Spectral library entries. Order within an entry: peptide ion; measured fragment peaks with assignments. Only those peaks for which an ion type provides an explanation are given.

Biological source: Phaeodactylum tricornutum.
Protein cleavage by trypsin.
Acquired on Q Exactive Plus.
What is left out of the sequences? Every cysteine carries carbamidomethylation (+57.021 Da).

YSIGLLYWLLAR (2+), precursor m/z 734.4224
136.075[100] = imm(Y)
1104.651[79] = y9
934.548[67] = y7
821.464[64] = y6
175.118[39] = y1
223.107[30] = a2
658.399[29] = y5
251.101[26] = b2
201.122[17] = internal-SI
1047.619[17] = y8
284.195[17] = internal-IGL
1304.759[13] = y11
258.143[12] = internal-SIG
143.117[12] = internal-IG-CO
233.091[12] = b2-H2O
472.321[11] = y4
346.175[11] = b3-H2O
159.091[10] = imm(W)
246.155[10] = y2
173.128[10] = internal-SI-CO
403.198[9] = b4-H2O
359.239[6] = y3
171.112[6] = internal-IG
227.175[5] = internal-LL
371.227[5] = internal-SIGL
199.180[5] = internal-LL-CO
463.229[4] = internal-LYW
183.112[4] = internal-SI-H2O
185.127[4] = internal-LA
342.209[4] = y3-NH3
240.133[4] = internal-SIG-H2O
129.111[3] = imm(R)
421.204[3] = b4
576.311[3] = internal-LLYW
157.133[3] = internal-LA-CO
Chance of being right: 99%

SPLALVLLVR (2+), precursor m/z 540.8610
86.097[100] = imm(L/I)
783.542[66] = y7
712.506[45] = y6
157.097[45] = a2
185.092[38] = b2
599.422[38] = y5
896.625[30] = y8
298.176[25] = b3
500.354[22] = y4
175.118[21] = y1
183.149[19] = internal-PL-CO
369.212[17] = b4
280.165[15] = b3-H2O
282.180[12] = internal-PLA
211.144[11] = internal-PL
387.271[9] = y3
157.133[6] = internal-LA-CO
185.127[6] = internal-LA
326.242[6] = internal-LVL
257.161[5] = y2-NH3
482.298[5] = b5
274.186[5] = y2
497.342[5] = y9(2+)
397.279[5] = internal-LALV
341.215[4] = a4
213.158[4] = internal-LV
370.248[4] = y3-NH3
351.202[4] = b4-H2O
454.301[3] = a5
284.197[3] = internal-ALV
185.164[3] = internal-LV-CO
395.264[2] = internal-PLAL
464.285[2] = b5-H2O
158.092[2] = y1-NH3
298.210[2] = internal-LAL
227.175[2] = internal-LL
483.328[1] = y4-NH3
199.179[1] = internal-LL-CO
581.361[1] = b6
Chance of being right: 99%

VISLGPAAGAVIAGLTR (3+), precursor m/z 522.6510
517.308[100] = y5
446.271[78] = y4
630.391[71] = y6
185.164[56] = a2
857.518[28] = y9
729.460[24] = y7
213.159[22] = b2
175.118[21] = y1
259.139[13] = y2-NH3
928.551[13] = y10
226.118[11] = internal-GPA
837.479[10] = b10
800.494[9] = y8
173.128[8] = internal-IS-CO
297.154[8] = internal-GPAA
155.081[7] = internal-GP
282.181[7] = b3-H2O
467.258[7] = internal-PAAGAV
169.097[7] = internal-PA
240.133[7] = internal-PAA
999.590[7] = y11
389.249[6] = y3
368.191[6] = internal-PAAGA
276.166[6] = y2
766.451[6] = b9
157.133[6] = internal-IA-CO
300.191[5] = b3
201.123[5] = internal-IS
185.128[5] = internal-IA
819.469[5] = b10-H2O
141.101[5] = internal-PA-CO
158.092[5] = y1-NH3
242.149[5] = internal-IAG
638.380[5] = b7
127.086[5] = internal-GP-CO
339.203[5] = internal-LGPA
500.283[4] = y5-NH3
228.133[4] = internal-GAV
1153.666[4] = y13
429.245[4] = y4-NH3
186.123[4] = y3-H2O(2+)
343.198[3] = internal-AGLT
936.551[3] = b11
183.111[3] = internal-IS-H2O
470.296[2] = b5
299.170[2] = internal-AGAV
709.420[2] = b8
129.065[2] = internal-AG
372.222[2] = y3-NH3
548.826[2] = y12(2+)
200.102[2] = internal-AAG
258.143[1] = internal-SLG
Chance of being right: 99%

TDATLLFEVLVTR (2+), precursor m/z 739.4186
120.081[100] = imm(F)
863.496[80] = y7
976.575[65] = y8
217.081[51] = b2
175.119[48] = y1
716.426[35] = y6
1089.650[29] = y9
371.156[29] = b4-H2O
288.118[24] = b3
587.382[21] = y5
215.138[20] = internal-TL
484.240[18] = b5-H2O
199.180[17] = internal-LL-CO
187.144[11] = internal-TL-CO
155.081[11] = internal-AT-H2O
270.107[11] = b3-H2O
185.164[10] = internal-VL-CO
173.128[9] = internal-VT-CO
1190.709[9] = y10
389.164[9] = b4
197.128[8] = internal-TL-H2O
488.320[8] = y4
189.086[7] = a2
375.235[7] = y3
227.174[7] = internal-LL
158.092[7] = y1-NH3
376.187[6] = internal-FEV
201.123[6] = internal-VT
277.117[6] = internal-FE
173.091[6] = internal-AT
276.166[6] = y2
342.200[6] = internal-EVL
213.160[6] = internal-VL
102.055[5] = imm(E)
358.209[5] = y3-NH3
Chance of being right: 99%

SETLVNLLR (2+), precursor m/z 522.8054
86.097[100] = imm(L/I)
614.396[54] = y5
189.086[48] = a2
828.525[41] = y7
217.081[41] = b2
515.328[28] = y4
175.118[27] = y1
727.478[24] = y6
300.118[17] = b3-H2O
318.128[15] = b3
84.045[13] = imm(E-H2O)
102.055[10] = imm(E)
341.216[8] = internal-NLL
74.060[8] = imm(T)
288.201[7] = y2
401.285[7] = y3
87.055[6] = imm(N)
413.200[6] = b4-H2O
327.203[5] = internal-LVN
271.175[5] = y2-NH3
498.304[4] = y4-NH3
158.091[4] = y1-NH3
199.071[3] = b2-H2O
384.261[3] = y3-NH3
428.249[2] = internal-TLVN
Chance of being right: 99%